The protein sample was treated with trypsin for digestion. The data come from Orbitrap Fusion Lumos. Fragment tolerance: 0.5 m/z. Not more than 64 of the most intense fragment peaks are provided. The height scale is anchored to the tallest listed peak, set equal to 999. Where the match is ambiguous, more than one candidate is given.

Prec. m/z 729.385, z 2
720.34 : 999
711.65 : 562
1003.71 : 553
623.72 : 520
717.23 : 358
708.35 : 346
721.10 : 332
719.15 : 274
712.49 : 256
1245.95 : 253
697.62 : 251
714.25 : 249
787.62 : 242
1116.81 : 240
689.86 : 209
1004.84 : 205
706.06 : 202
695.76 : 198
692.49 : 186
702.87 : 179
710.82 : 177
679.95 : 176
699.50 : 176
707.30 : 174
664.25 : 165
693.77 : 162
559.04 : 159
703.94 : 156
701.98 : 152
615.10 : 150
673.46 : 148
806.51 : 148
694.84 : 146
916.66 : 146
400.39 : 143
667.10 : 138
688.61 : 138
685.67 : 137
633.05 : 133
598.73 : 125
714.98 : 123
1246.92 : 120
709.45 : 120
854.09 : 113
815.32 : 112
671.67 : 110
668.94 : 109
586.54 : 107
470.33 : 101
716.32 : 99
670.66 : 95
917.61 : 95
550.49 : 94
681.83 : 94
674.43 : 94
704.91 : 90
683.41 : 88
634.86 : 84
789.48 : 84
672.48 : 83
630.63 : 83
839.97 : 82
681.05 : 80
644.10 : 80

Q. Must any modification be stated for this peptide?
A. No, none to report.

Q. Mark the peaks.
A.
400.39: y3 +KPR
586.54: y5 +GE
673.46: y6 +S
787.62: y7 +N
916.66: y8 +E
1003.71: y9 +S
1116.81: y10 +L
559.04: y10(2+)
1245.95: y11 +E
623.72: y11(2+)
671.67: b6
720.34: parent-H2O(2+)
917.61: y8+i
1004.84: y9+i
1246.92: y11+i

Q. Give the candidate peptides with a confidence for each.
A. VIELSENSGEKPR
How sure: confident, 99%

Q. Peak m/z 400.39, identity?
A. mz=400.39; ion=y3; description=the last 3 residues (KPR), charge 1+